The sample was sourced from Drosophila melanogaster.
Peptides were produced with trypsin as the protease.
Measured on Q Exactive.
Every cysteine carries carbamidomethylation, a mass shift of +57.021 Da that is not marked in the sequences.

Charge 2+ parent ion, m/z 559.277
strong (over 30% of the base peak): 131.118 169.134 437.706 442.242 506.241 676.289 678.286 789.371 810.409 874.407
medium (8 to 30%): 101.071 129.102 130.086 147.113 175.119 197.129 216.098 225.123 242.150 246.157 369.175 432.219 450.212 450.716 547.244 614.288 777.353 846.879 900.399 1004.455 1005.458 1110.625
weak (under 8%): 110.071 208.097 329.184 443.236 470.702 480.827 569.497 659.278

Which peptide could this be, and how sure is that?
ISQLEDGEAR
How sure: 99%

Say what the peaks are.
| m/z | ion |
|---|---|
| 676.289 | y6 |
| 789.371 | y7 |
| 432.219 | y4 |
| 1005.458 | y9+i |
| 101.071 | Imm-Q |
| 1004.455 | y9 |
| 547.244 | y5 |
| 175.119 | y1 |
| 450.212 | y8-H2O(2+) |
| 900.399 | y8-NH3 |
| 246.157 | y2 |
| 329.184 | b3 |